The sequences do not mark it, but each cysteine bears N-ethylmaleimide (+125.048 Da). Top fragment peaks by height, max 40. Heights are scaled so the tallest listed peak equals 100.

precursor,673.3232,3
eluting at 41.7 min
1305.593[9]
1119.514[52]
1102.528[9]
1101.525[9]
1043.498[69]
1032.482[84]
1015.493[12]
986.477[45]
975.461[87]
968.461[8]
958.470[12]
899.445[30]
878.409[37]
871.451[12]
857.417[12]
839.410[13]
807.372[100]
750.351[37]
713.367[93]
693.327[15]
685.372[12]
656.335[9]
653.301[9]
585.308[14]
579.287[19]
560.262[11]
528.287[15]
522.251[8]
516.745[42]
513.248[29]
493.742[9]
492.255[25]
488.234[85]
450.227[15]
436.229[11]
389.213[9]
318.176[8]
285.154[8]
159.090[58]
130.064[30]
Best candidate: SRGGGLGQWSGPAGGNSPYGR 99%
Elemental formula: C85H128N30O28 | Theoretical neutral mass: 2016.9514 Da | Intensity explained: 89% | Bond coverage: 12 of 20 | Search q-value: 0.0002 | Order taken from the database: S1-L6, P18-R21
Fragment assignments:
ion	m/z
Imm-W	159.090
internal GGGL	285.154
b9++	450.227
y10++	488.234
y4	492.255
b10++	493.742
b11-H2O++	513.248
y11++	516.745
b11++	522.251
b6	528.287
y12++	560.262
y5	579.287
b7	585.308
y13++	653.301
a8	685.372
y6	693.327
b8	713.367
y7	750.351
y8	807.372
a9	871.451
y9	878.409
b9	899.445
b10-H2O	968.461
y10	975.461
b10	986.477
y11	1032.482
b11	1043.498
y12	1119.514
y13	1305.593

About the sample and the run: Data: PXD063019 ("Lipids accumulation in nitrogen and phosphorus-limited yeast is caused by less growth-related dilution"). The study's record names Yarrowia lipolytica and Rhodotorula toruloides. Protein cleavage by trypsin. Note that fragmentation was by HCD.